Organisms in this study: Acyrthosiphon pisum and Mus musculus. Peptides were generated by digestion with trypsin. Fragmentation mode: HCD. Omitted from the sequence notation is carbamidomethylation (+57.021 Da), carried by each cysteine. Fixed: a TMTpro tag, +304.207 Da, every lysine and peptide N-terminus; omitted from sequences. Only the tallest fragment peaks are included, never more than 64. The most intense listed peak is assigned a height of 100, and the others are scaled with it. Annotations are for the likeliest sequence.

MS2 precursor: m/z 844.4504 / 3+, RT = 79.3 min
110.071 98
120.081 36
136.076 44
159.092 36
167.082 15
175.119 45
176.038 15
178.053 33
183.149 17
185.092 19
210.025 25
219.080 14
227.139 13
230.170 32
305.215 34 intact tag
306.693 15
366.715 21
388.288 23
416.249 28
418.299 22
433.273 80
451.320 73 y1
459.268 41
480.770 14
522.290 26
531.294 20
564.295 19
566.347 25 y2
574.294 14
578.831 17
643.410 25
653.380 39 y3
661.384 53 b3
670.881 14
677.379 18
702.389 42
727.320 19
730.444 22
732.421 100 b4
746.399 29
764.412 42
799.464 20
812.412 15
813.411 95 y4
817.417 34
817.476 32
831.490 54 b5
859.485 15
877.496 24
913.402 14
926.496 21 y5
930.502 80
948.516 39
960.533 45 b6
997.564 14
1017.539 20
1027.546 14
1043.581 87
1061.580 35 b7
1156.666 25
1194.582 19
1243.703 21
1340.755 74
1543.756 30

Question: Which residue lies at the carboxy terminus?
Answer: Lysine [K].

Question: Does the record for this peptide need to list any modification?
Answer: Nope.

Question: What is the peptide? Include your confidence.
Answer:
1. NLEAVETLGSTSVICSDK (0.90)

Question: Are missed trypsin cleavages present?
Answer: Zero missed sites.